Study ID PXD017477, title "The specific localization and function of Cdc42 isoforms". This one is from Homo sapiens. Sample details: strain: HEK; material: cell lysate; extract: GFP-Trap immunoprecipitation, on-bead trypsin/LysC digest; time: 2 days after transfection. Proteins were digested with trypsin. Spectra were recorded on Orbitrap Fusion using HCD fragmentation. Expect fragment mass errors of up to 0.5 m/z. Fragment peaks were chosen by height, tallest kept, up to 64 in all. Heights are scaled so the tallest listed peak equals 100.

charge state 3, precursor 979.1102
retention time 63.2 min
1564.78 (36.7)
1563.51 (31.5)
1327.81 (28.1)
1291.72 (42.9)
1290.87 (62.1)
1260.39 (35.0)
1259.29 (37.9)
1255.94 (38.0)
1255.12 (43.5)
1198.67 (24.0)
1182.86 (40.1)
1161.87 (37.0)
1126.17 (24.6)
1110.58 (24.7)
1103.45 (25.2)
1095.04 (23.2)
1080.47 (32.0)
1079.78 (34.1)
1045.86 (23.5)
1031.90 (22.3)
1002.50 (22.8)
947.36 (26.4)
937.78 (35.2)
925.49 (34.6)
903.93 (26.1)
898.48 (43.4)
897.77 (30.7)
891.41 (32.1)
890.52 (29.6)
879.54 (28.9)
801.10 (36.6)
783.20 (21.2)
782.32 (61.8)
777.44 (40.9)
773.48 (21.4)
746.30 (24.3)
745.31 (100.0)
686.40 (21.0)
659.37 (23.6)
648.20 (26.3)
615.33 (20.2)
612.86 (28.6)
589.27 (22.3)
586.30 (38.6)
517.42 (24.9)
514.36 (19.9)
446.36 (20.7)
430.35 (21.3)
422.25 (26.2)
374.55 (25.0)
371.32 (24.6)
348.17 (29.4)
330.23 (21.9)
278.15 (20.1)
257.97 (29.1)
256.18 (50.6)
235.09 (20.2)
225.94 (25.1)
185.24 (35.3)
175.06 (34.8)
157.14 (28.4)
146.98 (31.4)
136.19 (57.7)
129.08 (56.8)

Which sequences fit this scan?
  (+42.01)-MNQTDKNQQEIPSYLNDEPPEGSMK, 99%

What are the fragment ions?
y1	146.98
y2	278.15
y4	422.25
y6	648.20
y7	745.31
y10	1103.45
y14	1563.51
y14++	782.32
b4	517.42
b8	1002.50
b10	1259.29
y1-H2O	129.08
y3-NH3	348.17
y11-H2O	1198.67
y14-H2O++	773.48
b5-NH3	615.33
y18++ or b17++	1031.90
immonium Y	136.19
y7 isotope	746.30
b10 isotope	1260.39

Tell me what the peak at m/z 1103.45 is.
m/z 1103.45 is y10: the last 10 residues (NDEPPEGSMK), charge 1+.